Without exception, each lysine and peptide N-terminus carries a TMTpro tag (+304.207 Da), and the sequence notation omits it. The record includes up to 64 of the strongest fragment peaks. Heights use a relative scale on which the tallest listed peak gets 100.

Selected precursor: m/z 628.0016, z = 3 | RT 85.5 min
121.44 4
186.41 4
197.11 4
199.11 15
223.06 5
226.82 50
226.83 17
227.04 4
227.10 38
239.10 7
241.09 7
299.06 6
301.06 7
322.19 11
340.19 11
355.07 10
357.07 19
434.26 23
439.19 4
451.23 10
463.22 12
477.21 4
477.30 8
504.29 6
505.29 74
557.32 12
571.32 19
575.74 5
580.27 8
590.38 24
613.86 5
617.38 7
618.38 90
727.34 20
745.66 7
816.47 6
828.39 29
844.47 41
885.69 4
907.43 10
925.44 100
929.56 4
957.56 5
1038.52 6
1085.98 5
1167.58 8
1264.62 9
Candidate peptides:
* EAIPELPTFEEFR (99%)
PTMs: only the fixed ones; Theoretical neutral mass: 1880.9845 Da; Explained intensity: 71%; Cleavages seen: 11 of 12; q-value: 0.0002; Observed mass: 1880.983 Da; Residues the ladder does not order: F12-R13
Peak annotations:
| m/z | ion |
|---|---|
| 199.11 | int(PT) |
| 227.10 | int(PE) |
| 322.19 | y2 |
| 340.19 | int(IPE) |
| 434.26 | b1 |
| 451.23 | y3 |
| 463.22 | y7^2+ |
| 477.30 | a2 |
| 505.29 | b2 |
| 580.27 | y4 |
| 590.38 | a3 |
| 618.38 | b3 |
| 727.34 | y5 |
| 828.39 | y6 |
| 844.47 | b5 |
| 907.43 | y7-18 |
| 925.44 | y7 |
| 929.56 | a6 |
| 957.56 | b6 |
| 1038.52 | y8 |
| 1167.58 | y9 |
| 1264.62 | y10 |

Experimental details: Peptides were produced with trypsin as the protease. The measurements were made on Orbitrap Fusion Lumos.